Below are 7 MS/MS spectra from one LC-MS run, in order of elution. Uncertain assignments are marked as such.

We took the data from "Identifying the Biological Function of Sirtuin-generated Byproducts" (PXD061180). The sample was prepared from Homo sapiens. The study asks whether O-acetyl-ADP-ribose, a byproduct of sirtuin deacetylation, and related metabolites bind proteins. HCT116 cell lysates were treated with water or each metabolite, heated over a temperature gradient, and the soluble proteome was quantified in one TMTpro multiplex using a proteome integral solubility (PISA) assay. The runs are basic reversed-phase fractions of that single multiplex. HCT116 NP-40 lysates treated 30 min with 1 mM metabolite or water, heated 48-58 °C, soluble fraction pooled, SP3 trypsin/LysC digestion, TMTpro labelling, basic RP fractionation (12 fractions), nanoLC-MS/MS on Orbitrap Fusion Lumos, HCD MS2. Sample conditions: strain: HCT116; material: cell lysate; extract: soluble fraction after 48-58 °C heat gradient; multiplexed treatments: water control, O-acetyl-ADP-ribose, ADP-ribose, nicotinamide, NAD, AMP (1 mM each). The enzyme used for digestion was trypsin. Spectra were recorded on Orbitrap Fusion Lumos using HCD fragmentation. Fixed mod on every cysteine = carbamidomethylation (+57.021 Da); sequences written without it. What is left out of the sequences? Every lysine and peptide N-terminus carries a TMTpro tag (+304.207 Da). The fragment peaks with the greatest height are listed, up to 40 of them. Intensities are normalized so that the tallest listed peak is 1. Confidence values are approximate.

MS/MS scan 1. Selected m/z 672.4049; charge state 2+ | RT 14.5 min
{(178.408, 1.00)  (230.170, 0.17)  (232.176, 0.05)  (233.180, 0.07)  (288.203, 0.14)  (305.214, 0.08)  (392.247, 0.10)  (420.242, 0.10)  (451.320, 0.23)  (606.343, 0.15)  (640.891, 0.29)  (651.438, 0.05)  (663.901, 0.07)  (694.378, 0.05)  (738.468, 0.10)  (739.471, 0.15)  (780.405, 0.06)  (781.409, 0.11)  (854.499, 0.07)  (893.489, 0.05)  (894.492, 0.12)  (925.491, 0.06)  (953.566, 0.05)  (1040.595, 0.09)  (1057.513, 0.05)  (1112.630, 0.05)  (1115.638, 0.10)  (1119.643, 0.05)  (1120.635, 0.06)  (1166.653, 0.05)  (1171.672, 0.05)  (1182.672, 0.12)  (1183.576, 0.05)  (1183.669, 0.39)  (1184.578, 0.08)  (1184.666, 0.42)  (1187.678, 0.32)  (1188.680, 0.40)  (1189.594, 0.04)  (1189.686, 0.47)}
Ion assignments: whole tag = 305.214; b1 = 392.247; y1 = 451.320; b3 = 606.343; y3 = 651.438; y4 = 738.468; b5 = 780.405; b6 = 893.489
Likeliest peptide: SVDSSIK - 45%; alternatively SVDSSLK - 45%
Leucine and isoleucine cannot be told apart here.

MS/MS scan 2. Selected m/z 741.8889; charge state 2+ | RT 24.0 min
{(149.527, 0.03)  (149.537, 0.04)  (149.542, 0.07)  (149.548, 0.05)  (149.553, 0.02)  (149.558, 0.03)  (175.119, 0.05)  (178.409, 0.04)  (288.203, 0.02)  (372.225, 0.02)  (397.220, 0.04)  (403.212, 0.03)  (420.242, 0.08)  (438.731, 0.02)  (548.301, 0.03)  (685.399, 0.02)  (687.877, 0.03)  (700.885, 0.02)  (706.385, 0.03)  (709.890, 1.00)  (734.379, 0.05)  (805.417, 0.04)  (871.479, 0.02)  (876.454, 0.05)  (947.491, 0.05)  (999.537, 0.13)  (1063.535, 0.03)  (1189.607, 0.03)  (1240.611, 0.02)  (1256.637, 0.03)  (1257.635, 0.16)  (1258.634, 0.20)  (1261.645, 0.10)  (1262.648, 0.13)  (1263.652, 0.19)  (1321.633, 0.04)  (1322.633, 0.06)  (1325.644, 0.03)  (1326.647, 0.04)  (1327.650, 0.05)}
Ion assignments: y1 = 175.119; y2 = 288.203; y3-NH3 = 372.225; b1 = 420.242; b2 = 548.301; y7-CH4SO = 685.399; a3 = 706.385; prec-CH4SO 2+ = 709.890; b3 = 734.379; b4 = 805.417; y8-CH4SO = 871.479; b5 = 876.454; b6 = 947.491; y9-CH4SO = 999.537; y9 = 1063.535
Likeliest peptide: DQWAAAM[+15.9949]TLR - 90%
Molecular formula: C58[13C]7H104N16[15N]2O19S
Monoisotopic mass: 1481.7621 Da
Matched intensity: 53%
Cleavages seen: 8 of 9
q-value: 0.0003
From protein: Ubiquitin-conjugating enzyme E2 K (UBE2K, P61086)
Taxon: Homo sapiens
Stretches of unproven order: M7-T8

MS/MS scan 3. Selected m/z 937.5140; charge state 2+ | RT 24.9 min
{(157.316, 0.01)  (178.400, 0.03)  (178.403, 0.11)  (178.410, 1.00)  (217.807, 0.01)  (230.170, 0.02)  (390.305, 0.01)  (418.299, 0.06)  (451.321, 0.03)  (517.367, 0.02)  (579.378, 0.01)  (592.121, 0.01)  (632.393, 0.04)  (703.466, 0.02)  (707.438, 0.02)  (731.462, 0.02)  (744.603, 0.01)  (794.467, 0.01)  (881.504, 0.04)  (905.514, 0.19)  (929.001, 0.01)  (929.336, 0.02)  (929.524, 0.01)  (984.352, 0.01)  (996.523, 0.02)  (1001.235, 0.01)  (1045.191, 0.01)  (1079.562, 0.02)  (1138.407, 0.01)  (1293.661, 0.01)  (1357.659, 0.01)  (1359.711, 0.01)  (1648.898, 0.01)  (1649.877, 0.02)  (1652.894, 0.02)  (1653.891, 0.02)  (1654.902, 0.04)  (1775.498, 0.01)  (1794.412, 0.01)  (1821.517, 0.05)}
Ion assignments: a1 = 390.305; b1 = 418.299; y1 = 451.321; b2 = 517.367; y2 = 579.378; b3 = 632.393; a4 = 703.466; y3 = 707.438; b4 = 731.462; y4 = 794.467; y5 = 881.504; prec-CH4SO 2+ = 905.514; prec-NH3 2+ = 929.001; b6-CH4SO = 929.524; y6 = 996.523; y7-CH4SO = 1079.562; y9-CH4SO = 1293.661; y9 = 1357.659; b10-CH4SO = 1359.711
Likeliest peptide: IVDVM[+15.9949]DSSQQK - 90%
Molecular formula: C67[13C]14H138N16[15N]4O27S
Monoisotopic mass: 1873.0112 Da
Matched intensity: 28%
Cleavages seen: 10 of 10
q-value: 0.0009
From protein: WD repeat and HMG-box DNA-binding protein 1 (WDHD1, O75717)
Taxon: Homo sapiens
Stretches of unproven order: none

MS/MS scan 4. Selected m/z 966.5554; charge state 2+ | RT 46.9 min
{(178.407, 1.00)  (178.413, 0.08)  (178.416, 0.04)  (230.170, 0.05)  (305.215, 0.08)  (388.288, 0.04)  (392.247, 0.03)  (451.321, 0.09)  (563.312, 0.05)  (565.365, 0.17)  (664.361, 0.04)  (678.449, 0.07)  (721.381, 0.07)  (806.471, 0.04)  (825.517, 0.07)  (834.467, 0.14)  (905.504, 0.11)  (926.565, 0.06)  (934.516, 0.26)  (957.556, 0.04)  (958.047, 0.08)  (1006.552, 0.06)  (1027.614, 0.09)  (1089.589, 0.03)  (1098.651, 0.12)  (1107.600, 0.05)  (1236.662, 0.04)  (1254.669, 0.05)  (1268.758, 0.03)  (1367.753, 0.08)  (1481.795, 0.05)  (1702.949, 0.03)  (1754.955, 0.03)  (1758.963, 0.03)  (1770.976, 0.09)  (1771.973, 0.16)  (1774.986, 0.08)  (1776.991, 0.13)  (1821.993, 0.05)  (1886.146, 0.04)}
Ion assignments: whole tag = 305.215; b1 = 392.247; y1 = 451.321; b3 = 563.312; y2 = 565.365; b4 = 664.361; y3 = 678.449; b5 = 721.381; a6 = 806.471; y4 = 825.517; b6 = 834.467; b7 = 905.504; y5 = 926.565; prec-H2O 2+ = 957.556; prec-NH3 2+ = 958.047; b8 = 1006.552; y6 = 1027.614; b9-H2O = 1089.589; y7 = 1098.651; b9 = 1107.600; b10-H2O = 1236.662; b10 = 1254.669; y9 = 1268.758; b11 = 1367.753; b12 = 1481.795
Likeliest peptide: SGNTGIATTFINK - 99%
Molecular formula: C73[13C]14H144N18[15N]4O26
Monoisotopic mass: 1931.0973 Da
Matched intensity: 46%
Cleavages seen: 11 of 12
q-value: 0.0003
From protein: Probable ATP-dependent RNA helicase DDX41 (DDX41, Q9UJV9)
Taxon: Homo sapiens
Stretches of unproven order: G2-N3

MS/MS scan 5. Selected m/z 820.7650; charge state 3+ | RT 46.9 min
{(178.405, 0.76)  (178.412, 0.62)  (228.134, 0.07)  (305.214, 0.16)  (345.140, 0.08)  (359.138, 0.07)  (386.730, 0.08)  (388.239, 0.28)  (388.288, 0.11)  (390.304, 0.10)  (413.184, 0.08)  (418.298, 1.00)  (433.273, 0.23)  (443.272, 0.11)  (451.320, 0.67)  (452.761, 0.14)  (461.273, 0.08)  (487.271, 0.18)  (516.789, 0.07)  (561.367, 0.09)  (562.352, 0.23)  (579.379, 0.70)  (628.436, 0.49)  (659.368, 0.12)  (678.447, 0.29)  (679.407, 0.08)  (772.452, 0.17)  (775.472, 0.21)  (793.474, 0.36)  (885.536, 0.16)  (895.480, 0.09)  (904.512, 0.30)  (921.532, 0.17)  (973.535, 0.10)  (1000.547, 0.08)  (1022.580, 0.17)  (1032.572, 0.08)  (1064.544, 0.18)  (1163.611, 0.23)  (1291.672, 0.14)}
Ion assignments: int(VQ) = 228.134; whole tag = 305.214; int(TQD) = 345.140; y4-H2O 2+ = 388.239; a1 = 390.304; b1 = 418.298; y1 = 451.320; y5-NH3 2+ = 452.761; y5 2+ = 461.273; y2-H2O = 561.367; y2-NH3 = 562.352; y2 = 579.379; b3 = 628.436; y3 = 678.447; b4 = 775.472; y4 = 793.474; b5 = 904.512; y5 = 921.532; b6-CH4SO = 1000.547; y6 = 1022.580; b6 = 1064.544; b7 = 1163.611; b8 = 1291.672
Likeliest peptide: LPLM[+15.9949]ECVQM[+15.9949]TQDVQK - 99%
Molecular formula: C92[13C]14H180N22[15N]4O33S3
Monoisotopic mass: 2459.2719 Da
Matched intensity: 67%
Cleavages seen: 13 of 14
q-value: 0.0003
From protein: ATP-dependent 6-phosphofructokinase, platelet type (PFKP, Q01813)
Taxon: Homo sapiens
Stretches of unproven order: P2-L3

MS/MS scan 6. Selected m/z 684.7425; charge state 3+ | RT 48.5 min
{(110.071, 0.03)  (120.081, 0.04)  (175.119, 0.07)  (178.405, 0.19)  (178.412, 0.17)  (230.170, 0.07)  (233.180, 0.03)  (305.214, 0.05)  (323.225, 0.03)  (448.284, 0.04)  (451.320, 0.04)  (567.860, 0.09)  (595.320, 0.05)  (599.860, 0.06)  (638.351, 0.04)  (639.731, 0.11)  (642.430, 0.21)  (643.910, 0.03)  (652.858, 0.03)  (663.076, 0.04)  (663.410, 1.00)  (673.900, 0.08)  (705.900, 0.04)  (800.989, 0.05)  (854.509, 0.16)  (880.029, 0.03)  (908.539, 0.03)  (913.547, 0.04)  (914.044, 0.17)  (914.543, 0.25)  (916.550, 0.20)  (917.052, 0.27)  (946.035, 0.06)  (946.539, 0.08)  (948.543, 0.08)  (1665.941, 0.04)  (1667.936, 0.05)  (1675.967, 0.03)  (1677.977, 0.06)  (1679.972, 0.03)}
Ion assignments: y1 = 175.119; whole tag = 305.214; b5 2+ = 599.860; y5 = 642.430; y8 2+ = 643.910; prec-CH4SO 3+ = 663.410; b7 2+ = 705.900; y11 2+ = 800.989; y7 = 854.509
Likeliest peptide: M[+15.9949]NSIKPDLIQLR - 90%
Molecular formula: C78[13C]14H160N20[15N]4O25S
Monoisotopic mass: 2051.2058 Da
Matched intensity: 40%
Cleavages seen: 5 of 11
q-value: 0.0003
Stretches of unproven order: N2-I4, P6-D7, L8-L11

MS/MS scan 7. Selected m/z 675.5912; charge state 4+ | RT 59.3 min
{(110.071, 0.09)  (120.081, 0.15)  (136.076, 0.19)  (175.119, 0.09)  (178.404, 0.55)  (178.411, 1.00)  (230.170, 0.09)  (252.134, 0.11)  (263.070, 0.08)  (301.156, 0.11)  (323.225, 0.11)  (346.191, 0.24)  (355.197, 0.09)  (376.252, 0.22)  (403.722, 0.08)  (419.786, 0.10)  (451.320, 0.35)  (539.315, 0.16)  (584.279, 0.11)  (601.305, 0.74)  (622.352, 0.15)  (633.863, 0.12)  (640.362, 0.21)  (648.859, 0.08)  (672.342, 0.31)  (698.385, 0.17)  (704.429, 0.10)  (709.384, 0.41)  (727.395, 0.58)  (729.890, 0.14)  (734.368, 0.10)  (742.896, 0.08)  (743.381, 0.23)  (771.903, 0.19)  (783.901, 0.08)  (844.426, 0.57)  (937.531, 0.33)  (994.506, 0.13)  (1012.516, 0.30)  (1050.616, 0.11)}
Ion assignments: F immonium = 120.081; Y immonium = 136.076; y1 = 175.119; int(DM[+15.9949]) = 263.070; y5 2+ = 301.156; b1 = 376.252; b2 = 539.315; y5-NH3 = 584.279; y5 = 601.305; b3-H2O = 622.352; b3 = 640.362; y6 = 672.342; b4-H2O = 709.384; b4 = 727.395; y7 = 743.381; y8 = 844.426; b6 = 937.531; y10-H2O = 994.506; y10 = 1012.516; b7 = 1050.616
Likeliest peptide: AYTSPLIDM[+15.9949]FNNPATAAPNSQR - 99%
Molecular formula: C111[13C]7H184N30[15N]2O38S
Monoisotopic mass: 2698.3346 Da
Matched intensity: 57%
Cleavages seen: 12 of 21
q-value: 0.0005
From protein: BAR/IMD domain-containing adapter protein 2-like 1 (BAIAP2L1, Q9UHR4)
Taxon: Homo sapiens
Stretches of unproven order: P5-L6, D8-N12, P13-A14, P18-Q21